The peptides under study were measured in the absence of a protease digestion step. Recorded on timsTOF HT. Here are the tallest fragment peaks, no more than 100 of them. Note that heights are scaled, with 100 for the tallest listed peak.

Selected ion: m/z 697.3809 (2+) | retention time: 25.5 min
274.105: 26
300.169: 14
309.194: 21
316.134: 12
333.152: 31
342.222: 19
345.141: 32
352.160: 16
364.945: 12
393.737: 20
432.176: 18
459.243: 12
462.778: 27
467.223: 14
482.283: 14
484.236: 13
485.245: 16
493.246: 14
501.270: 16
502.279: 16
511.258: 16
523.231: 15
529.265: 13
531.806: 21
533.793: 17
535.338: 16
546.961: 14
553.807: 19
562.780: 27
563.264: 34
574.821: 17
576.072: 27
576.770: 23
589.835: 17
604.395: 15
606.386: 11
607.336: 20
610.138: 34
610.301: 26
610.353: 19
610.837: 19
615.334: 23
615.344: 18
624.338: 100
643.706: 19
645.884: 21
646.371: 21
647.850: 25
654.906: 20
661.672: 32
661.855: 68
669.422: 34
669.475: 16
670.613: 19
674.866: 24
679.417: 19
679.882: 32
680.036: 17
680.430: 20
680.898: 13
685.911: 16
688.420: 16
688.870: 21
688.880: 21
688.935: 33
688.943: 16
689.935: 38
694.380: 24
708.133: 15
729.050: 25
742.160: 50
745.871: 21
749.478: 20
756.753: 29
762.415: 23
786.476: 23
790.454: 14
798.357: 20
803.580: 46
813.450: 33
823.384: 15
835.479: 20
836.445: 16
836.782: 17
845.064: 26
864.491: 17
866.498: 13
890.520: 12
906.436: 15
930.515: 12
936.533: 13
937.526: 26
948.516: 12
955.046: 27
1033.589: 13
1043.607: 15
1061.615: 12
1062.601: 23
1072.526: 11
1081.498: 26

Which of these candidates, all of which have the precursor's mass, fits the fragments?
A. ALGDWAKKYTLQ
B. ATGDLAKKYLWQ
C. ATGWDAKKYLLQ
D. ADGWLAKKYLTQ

B, that is, ATGDLAKKYLWQ. Compare the matched b and y ions: 2 for A, 8 for B, 3 for C and 2 for D.

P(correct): 99%
Fragment annotation: 316.134 -> y2-NH3; 333.152 -> y2; 345.141 -> b4; 501.270 -> a6; 511.258 -> b6-H2O; 529.265 -> b6; 615.334 -> b11-H2O++; 624.338 -> b11++; 661.855 -> y11++; 688.870 -> precursor-NH3++; 930.515 -> b9-H2O; 936.533 -> y7; 948.516 -> b9; 1043.607 -> b10-H2O; 1061.615 -> b10